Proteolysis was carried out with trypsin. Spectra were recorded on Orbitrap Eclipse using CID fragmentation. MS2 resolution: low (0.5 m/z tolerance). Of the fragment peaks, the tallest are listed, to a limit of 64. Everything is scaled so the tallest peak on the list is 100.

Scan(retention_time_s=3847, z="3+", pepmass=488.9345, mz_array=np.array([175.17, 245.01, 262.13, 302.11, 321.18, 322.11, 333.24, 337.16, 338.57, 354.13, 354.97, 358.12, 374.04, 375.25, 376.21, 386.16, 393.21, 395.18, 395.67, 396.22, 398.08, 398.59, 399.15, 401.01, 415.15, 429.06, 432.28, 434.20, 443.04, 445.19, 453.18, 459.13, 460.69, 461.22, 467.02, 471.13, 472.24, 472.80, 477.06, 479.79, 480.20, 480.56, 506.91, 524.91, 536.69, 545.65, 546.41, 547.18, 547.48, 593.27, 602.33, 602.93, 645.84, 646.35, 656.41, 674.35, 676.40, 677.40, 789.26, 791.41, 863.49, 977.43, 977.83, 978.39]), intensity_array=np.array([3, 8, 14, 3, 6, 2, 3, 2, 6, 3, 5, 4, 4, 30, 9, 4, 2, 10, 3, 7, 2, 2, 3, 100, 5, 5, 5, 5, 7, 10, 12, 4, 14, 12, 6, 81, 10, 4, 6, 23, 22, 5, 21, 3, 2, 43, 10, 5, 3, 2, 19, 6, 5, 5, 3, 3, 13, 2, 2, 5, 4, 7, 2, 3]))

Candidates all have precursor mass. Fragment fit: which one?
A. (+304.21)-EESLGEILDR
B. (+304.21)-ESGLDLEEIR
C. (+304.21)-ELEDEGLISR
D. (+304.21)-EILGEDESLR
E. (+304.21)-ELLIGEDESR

C, which is (+304.21)-ELEDEGLISR.

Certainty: 0.99
Labelled peaks:
175.17 → y1
262.13 → y2
375.25 → y3
376.21 → y3 isotope
395.18 → y7²⁺
434.20 → b1
460.69 → b5²⁺
480.20 → b6-H2O²⁺
545.65 → b7²⁺
602.33 → b8²⁺
645.84 → b9²⁺
656.41 → y6-H2O
674.35 → y6
676.40 → b3
677.40 → b3 isotope
791.41 → b4
977.43 → b6